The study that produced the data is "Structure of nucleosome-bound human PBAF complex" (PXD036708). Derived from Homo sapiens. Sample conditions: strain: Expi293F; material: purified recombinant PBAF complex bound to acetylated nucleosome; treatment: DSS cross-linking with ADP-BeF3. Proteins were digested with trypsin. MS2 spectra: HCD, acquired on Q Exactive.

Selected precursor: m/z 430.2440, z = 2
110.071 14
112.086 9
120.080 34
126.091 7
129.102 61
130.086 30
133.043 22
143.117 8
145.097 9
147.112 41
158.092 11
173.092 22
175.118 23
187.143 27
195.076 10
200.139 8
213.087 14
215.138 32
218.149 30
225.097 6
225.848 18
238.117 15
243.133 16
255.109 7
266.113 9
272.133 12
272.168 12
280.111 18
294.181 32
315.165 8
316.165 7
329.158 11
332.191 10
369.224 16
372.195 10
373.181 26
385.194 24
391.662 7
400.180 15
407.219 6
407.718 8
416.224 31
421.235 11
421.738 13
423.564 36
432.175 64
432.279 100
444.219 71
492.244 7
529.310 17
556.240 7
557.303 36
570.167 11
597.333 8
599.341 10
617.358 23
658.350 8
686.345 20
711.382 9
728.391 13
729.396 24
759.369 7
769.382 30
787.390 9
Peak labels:
* 129.102 = y1-H2O
* 147.112 = y1
* 215.138 = a2
* 130.086 = y1-NH3
* 218.149 = y2
* 617.358 = y6
* 243.133 = b2
* 421.738 = precursor-NH3++
* 728.391 = y7-H2O
* 332.191 = y3
* 315.165 = y3-NH3
* 200.139 = y2-H2O
Rank 1: LETALNAK
Reliability: near certain, 98%
Calculated mass: 858.4811 Da; Error: -8.9 ppm; Explained intensity: 22%; Protein match: SWI/SNF-related matrix-associated actin-dependent regulator of chromatin subfamily A member 4 (SMARCA4, P51532); Protein positions: 430-437; Taxon: Homo sapiens; Specificity: one end was not made by the enzyme